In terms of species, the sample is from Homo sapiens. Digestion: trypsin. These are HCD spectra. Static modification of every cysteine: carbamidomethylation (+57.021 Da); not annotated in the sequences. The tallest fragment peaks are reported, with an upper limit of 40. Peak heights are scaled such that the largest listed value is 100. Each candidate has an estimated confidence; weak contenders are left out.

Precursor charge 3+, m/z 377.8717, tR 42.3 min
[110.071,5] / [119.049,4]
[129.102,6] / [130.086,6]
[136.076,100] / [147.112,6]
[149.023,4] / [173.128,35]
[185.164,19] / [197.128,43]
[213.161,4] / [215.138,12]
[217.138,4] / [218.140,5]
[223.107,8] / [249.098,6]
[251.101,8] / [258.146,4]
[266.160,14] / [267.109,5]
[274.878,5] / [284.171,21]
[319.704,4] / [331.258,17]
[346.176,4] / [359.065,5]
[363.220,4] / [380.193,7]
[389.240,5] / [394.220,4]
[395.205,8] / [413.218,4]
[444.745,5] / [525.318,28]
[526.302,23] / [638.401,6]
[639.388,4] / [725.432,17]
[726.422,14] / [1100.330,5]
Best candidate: ELYSILQ[Deamidated]HK
Confidence: 98%
Modifications: deamidation on Q7; Elemental formula: C52H82N12O16; Mass error: -3.4 ppm; Matched intensity: 44%; Backbone bonds with an ion: 6 of 8; From protein: Glycerol-3-phosphate dehydrogenase [NAD(+)], cytoplasmic (GPD1, P21695); Observed mass: 1130.593 Da; Residues whose order the peaks leave open: E1-Y3
Peak annotations: {"136.076": "immonium Y", "526.302": "y4", "284.171": "y2", "726.422": "y6", "215.138": "a2", "395.205": "y3-H2O", "380.193": "int(LQ[Deamidated]H)", "130.086": "y1-NH3", "147.112": "y1", "129.102": "y1-H2O", "110.071": "immonium H", "413.218": "y3", "639.388": "y5"}